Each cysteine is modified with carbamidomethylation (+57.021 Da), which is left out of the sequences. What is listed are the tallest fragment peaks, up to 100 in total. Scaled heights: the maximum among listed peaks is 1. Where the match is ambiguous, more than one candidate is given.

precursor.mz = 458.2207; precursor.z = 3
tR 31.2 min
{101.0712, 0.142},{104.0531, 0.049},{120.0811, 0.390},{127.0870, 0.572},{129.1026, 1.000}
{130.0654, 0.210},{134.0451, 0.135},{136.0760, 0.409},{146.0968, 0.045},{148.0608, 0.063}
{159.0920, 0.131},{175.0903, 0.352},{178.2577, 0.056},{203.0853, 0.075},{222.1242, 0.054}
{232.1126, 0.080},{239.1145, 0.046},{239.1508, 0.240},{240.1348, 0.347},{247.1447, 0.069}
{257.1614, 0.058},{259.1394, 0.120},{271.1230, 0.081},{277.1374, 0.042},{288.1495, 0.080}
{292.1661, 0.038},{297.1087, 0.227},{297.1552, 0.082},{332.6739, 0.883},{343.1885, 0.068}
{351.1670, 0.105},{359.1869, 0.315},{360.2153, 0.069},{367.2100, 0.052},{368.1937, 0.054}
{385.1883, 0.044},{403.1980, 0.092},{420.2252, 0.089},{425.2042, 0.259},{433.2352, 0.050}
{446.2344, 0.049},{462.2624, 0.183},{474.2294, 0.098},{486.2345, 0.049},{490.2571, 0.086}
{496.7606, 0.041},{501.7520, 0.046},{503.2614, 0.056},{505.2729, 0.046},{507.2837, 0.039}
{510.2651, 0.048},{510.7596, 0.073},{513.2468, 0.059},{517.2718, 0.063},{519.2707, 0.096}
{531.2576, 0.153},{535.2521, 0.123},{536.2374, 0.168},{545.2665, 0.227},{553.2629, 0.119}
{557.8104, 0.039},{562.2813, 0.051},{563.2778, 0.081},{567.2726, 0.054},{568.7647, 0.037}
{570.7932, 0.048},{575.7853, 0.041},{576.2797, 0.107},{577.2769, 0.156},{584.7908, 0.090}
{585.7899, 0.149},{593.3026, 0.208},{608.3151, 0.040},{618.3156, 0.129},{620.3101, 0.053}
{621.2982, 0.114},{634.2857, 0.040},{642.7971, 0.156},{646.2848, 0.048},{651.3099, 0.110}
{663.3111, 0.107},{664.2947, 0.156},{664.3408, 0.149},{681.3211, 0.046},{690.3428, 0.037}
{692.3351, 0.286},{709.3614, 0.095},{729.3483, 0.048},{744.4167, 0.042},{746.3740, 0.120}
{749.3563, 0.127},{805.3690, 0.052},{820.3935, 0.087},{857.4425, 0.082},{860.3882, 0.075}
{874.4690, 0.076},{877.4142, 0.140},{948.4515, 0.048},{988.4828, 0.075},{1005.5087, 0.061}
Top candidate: AMRWFQQKYD
Confidence: firm, 99%
Modified residues: none | Molecular formula: C63H89N17O16S | Monoisotopic mass: 1371.6394 Da | Precursor error: +0.6 ppm | Backbone bonds with an ion: 9 of 9 | Protein match: Large ribosomal subunit protein uL5 (RPL11, P62913) | Location: 162-171 | Neutral mass: 1371.640 Da | Order not shown by the fragments: none
Peak assignments:
| m/z | ion |
|---|---|
| 136.0760 | immonium Y |
| 120.0811 | immonium F |
| 175.0903 | a2 |
| 359.1869 | b3 |
| 692.3351 | b5 |
| 425.2042 | y3 |
| 545.2665 | b4 |
| 297.1087 | y2 |
| 536.2374 | y4-NH3 |
| 642.7971 | y9-NH3^2 |
| 664.2947 | y5-NH3 |
| 577.2769 | y8-NH3^2 |
| 585.7899 | y8^2 |
| 664.3408 | a5 |
| 101.0712 | immonium Q |
| 134.0451 | y1 |
| 159.0920 | immonium W |
| 618.3156 | RWFQ internal |
| 535.2521 | y4-H2O |
| 553.2629 | y4 |
| 621.2982 | MRWF internal |
| 651.3099 | y9^2 |
| 663.3111 | y5-H2O |
| 474.2294 | MRW internal |
| 420.2252 | QKY internal |
| 820.3935 | b6 |
| 490.2571 | RWF internal |
| 203.0853 | b2 |
| 517.2718 | a4 |
| 620.3101 | b9^2 |
| 104.0531 | immonium M |
| 948.4515 | b7 |
| 681.3211 | y5 |
| 277.1374 | y4^2 |

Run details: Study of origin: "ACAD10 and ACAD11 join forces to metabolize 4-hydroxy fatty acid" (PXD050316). Source organism: Homo sapiens. Sample conditions: material: cell lysate affinity pull-down; extract: anti-HA pull-down. Protein digestion was performed with Glu-C. Fragmentation was carried out by HCD, with Orbitrap Fusion Lumos as the instrument.